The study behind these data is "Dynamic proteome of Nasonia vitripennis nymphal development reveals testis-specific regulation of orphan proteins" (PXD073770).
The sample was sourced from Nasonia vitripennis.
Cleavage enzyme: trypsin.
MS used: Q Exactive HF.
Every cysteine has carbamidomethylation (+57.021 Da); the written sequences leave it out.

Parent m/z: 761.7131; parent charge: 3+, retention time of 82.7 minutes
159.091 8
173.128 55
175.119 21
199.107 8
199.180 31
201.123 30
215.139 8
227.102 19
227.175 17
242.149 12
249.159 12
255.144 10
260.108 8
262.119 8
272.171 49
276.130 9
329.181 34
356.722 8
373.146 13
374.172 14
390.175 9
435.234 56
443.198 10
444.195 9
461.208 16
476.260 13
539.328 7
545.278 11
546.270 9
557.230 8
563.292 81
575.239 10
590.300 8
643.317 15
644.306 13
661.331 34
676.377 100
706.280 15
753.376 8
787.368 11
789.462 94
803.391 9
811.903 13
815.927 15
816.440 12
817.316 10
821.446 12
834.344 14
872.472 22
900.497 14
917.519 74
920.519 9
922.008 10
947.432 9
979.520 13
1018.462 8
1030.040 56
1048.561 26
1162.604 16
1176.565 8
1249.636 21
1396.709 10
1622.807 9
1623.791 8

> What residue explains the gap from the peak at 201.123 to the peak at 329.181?
The residue mass of glutamine (Q) is 128.059, which matches the gap of 128.058.

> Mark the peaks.
ion	m/z
y_1 +R	175.119
y_2 +P	272.171
y_3 +Y	435.234
y_4 +Q	563.292
y_5 +I	676.377
y_6 +L	789.462
y_7 +Q	917.519
y_8 +M	1048.561
y_9 +N	1162.604
y_10 +S	1249.636
y_11 +F	1396.709
y_13 +PE	1622.807
y_13 2+	811.903
b_2 +SI	201.123
b_3 +Q	329.181
b_6 +FNA	661.331
y_2-NH3	255.144
y_4-NH3	546.270
y_7-NH3	900.497
y_13-NH3 2+	803.391
b_6-H2O	643.317
b_6-NH3	644.306
a_2	173.128
internal PE-CO	199.107
internal LI-CO	199.180
internal PE	227.102
internal LI	227.175
internal IQ	242.149
internal MQ	260.108
internal FN	262.119
internal PEF	374.172
internal QFN	390.175

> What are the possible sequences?
SIQFNAPEFSNMQLIQYPR - high

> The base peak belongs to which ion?
That's y_5 at m/z 676.377, in other words the last 5 residues (IQYPR), charge 1+.

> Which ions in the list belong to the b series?
b2, b3 and b6.

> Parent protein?
Uncharacterized protein (A0A7M7Q3P4), residues 975 to 993.